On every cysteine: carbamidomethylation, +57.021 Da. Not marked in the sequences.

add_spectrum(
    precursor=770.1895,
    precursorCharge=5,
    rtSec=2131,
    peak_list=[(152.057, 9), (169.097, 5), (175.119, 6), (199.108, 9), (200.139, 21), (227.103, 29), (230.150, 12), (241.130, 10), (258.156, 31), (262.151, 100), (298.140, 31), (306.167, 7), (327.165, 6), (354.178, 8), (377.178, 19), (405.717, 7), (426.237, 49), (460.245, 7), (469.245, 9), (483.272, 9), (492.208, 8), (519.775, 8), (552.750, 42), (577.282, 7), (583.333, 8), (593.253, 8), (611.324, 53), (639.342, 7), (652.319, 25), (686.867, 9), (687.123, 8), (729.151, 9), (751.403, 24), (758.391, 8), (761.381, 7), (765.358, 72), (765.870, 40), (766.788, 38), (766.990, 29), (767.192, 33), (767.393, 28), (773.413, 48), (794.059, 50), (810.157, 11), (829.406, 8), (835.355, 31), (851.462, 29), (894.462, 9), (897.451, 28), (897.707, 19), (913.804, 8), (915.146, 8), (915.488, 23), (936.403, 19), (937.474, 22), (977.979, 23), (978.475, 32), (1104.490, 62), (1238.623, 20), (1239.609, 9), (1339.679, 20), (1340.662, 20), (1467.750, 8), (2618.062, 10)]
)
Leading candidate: TRPQQPTQTAETKPEAKPEAKPEAKPATGGQTDDSR, near certain
Cleavages seen: 20 of 35; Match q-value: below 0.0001; Precursor neutral mass: 3845.911 Da; Stretches of unproven order: T1-R2, P3-Q4, P6-Q8, A10-E11, P14-K17, P18-A20, P22-E23, A24-K25, P26-A27, G29-Q31
Matched peaks: y1 = 175.119; y2 = 262.151; y3 = 377.178; y4 = 492.208; y5 = 593.253; y8 = 835.355; y9 = 936.403; y11 = 1104.490; y11(2+) = 552.750; y13(2+) = 652.319; y15(2+) = 765.358; y16(2+) = 829.406; y19(2+) = 977.979; y23(3+) = 794.059; b2 = 258.156; b4 = 483.272; b5 = 611.324; b5(2+) = 306.167; b8 = 937.474; b8(2+) = 469.245; b9(2+) = 519.775; b11 = 1238.623; b12 = 1339.679; b13 = 1467.750; b21(3+) = 773.413; b25(3+) = 915.146; b2-17 = 241.130; b8-18(2+) = 460.245; a5 = 583.333; precursor-17(5+) = 766.788; internal PA = 169.097; internal PT = 199.108; internal AK = 200.139; internal PE = 227.103; internal TK = 230.150; internal PEA = 298.140; internal QPT = 327.165; internal PQQ = 354.178; internal KPEA = 426.237; precursor-17(5+)+i = 766.990; precursor-17(5+)+2i = 767.192; precursor-17(5+)+3i = 767.393; b25(3+)+i = 915.488; y19(2+)+i = 978.475

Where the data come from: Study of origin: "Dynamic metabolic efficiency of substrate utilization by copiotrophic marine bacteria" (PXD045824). The study's record names Alteromonas macleodii and Ruegeria pomeroyi DSS-3. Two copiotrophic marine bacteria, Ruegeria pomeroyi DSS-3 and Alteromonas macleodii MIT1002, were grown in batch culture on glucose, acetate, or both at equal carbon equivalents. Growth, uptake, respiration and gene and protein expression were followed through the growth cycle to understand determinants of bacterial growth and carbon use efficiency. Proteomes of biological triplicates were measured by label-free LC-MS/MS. Peptides were generated by digestion with trypsin. Instrument | Orbitrap Fusion.